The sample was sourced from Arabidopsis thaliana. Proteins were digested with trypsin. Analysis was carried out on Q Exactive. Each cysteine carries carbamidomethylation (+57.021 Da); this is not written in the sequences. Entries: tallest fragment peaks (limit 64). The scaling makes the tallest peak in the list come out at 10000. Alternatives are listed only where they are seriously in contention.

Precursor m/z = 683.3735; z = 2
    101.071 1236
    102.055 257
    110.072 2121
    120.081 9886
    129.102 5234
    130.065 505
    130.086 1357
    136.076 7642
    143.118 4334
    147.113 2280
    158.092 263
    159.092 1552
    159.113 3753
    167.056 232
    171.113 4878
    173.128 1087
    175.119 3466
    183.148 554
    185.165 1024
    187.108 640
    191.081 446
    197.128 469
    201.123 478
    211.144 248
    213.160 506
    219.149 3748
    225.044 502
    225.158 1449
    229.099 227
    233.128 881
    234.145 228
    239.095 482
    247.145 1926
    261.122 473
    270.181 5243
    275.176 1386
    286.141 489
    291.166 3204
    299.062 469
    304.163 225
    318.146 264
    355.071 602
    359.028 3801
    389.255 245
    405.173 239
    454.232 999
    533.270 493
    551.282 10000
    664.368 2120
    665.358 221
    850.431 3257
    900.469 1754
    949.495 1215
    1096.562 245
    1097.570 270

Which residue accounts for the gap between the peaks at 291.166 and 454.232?
Spacing 163.066 -> tyrosine (Y), residue mass 163.063.

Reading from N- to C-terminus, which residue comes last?
K, lysine.

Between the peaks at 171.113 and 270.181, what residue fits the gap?
The gap equals 99.068 and corresponds to valine (V), which has a residue mass of 99.068.

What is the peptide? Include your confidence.
1) GLVFVGELPYGSK (99%)

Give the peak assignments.
- 102.055: Imm-E
- 120.081: Imm-F
- 129.102: y1-18
- 130.086: y1-17
- 136.076: Imm-Y
- 143.118: a2
- 147.113: y1
- 171.113: b2
- 183.148: internal-LP-28
- 185.165: internal-LV-28
- 211.144: internal-LP
- 213.160: internal-LV
- 219.149: internal-VF-28
- 233.128: internal-PY-28
- 234.145: y2
- 247.145: internal-VF
- 261.122: internal-PY
- 270.181: b3
- 286.141: internal-VGE
- 291.166: y3
- 318.146: internal-PYG
- 454.232: y4
- 533.270: y5-18
- 551.282: y5
- 664.368: y6
- 850.431: y8
- 949.495: y9
- 1096.562: y10
- 1097.570: y10 13C

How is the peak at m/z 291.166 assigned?
m/z 291.166 is identified as y3, representing the last 3 residues (GSK), charge 1+.

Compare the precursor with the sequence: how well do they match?
Theoretical m/z = 683.3743, thus error = -1.1 ppm.

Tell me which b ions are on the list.
b2 and b3.

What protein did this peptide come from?
Mannosyl-oligosaccharide 1,2-alpha-mannosidase MNS3 (MNS3, Q93Y37), residues 404 to 416; the same sequence is also encoded elsewhere (other genes: 1).